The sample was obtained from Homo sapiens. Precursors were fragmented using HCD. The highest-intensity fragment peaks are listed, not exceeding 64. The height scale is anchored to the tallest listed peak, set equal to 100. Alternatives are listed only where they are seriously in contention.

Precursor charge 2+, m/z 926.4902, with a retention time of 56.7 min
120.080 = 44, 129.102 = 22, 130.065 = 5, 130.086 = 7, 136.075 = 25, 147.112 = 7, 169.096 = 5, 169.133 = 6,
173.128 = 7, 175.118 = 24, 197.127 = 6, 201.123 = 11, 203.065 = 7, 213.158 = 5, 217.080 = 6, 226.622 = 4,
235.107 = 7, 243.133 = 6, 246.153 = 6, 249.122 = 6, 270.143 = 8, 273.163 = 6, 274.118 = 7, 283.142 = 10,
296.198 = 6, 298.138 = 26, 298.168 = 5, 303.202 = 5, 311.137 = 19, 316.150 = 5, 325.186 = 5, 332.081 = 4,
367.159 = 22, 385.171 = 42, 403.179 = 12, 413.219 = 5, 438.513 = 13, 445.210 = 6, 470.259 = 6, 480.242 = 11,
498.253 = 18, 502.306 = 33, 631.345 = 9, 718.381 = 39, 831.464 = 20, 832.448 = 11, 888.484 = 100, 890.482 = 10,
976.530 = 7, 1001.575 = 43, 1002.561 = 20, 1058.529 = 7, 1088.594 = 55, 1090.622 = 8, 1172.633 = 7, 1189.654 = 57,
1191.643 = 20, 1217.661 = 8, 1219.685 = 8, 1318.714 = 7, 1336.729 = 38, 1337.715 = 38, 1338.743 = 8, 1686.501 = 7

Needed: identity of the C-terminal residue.
R, arginine.

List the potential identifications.
DSLSLFTSLGLSEQKAR (very high)

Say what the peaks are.
120.080 = imm F, 173.128 = SL-CO internal, 175.118 = y1, 201.123 = SL internal, 203.065 = b2, 217.080 = SE internal, 246.153 = y2, 249.122 = FT internal, 298.138 = b3-H2O, 316.150 = b3, 385.171 = b4-H2O, 403.179 = b4, 498.253 = b5-H2O, 502.306 = y4, 631.345 = y5, 718.381 = y6, 831.464 = y7, 888.484 = y8, 1001.575 = y9, 1088.594 = y10, 1172.633 = y11-NH3, 1189.654 = y11, 1318.714 = y12-H2O, 1336.729 = y12

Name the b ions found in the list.
b2, b3 and b4.

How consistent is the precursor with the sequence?
Computed m/z 926.4942, giving -4.3 ppm error.

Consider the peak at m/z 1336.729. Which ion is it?
mz=1336.729; ion=y12; description=the last 12 residues (FTSLGLSEQKAR), charge 1+

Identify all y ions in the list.
y1, y2, y4, y5, y6, y7, y8, y9, y10, y11 and y12.